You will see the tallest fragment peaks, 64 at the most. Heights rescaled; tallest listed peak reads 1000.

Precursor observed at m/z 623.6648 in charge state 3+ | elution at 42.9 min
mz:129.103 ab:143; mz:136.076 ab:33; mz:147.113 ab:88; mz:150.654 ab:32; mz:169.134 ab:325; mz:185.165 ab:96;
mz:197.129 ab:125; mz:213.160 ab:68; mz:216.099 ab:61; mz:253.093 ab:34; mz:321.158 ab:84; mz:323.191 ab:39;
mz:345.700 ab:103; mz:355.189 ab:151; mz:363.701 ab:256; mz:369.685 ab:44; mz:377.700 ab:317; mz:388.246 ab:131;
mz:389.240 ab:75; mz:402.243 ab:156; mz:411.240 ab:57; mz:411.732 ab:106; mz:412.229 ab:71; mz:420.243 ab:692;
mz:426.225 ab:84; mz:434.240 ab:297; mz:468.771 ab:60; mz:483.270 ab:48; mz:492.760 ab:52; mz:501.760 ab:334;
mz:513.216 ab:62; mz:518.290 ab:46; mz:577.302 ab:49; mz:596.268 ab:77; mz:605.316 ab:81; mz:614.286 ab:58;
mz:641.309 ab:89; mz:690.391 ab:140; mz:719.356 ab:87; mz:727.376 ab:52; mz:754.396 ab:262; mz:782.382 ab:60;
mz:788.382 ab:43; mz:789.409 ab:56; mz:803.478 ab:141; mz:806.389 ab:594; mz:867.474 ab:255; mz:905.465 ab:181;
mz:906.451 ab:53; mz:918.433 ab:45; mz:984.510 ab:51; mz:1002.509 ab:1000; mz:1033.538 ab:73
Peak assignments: 1002.509 (y9), 806.389 (y7), 501.760 (y9 2+), 169.134 (internal PV-CO), 377.700 (b6 2+), 434.240 (b7 2+), 754.396 (b6), 867.474 (b7), 905.465 (y8), 129.103 (y1-H2O), 803.478 (b7-CH4SO), 690.391 (b6-CH4SO), 197.129 (internal PV), 641.309 (b5), 147.113 (y1), 719.356 (y6), 321.158 (b5 2+), 605.316 (y5), 389.240 (y3), 513.216 (internal DHM(ox)L), 492.760 (y9-H2O 2+), 984.510 (y9-H2O), 518.290 (y4), 788.382 (y7-H2O), 253.093 (internal DH)
Leading candidate: LKDHM(ox)LIPVSNSELEK (confidence 99%)
PTMs: oxidation on M5
Molecular formula: C81H137N21O27S
Monoisotopic mass: 1867.9713 Da
Mass error: +0.7 ppm
Intensity explained: 64%
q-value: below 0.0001
Protein match: N(G),N(G)-dimethylarginine dimethylaminohydrolase 1 (DDAH1, P56965)
Position in protein: 252-267
Neutral mass: 1867.973 Da
Residues whose order the peaks leave open: L1-M5, L14-E15

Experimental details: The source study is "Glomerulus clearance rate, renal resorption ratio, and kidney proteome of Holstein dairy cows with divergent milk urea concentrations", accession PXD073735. The origin of the sample is Bos taurus. Sample details: strain: German Holstein; material: kidney cortex and medulla; medium: total mixed ration, 15% crude protein. The digesting enzyme was trypsin. The spectra were recorded on Q Exactive HF.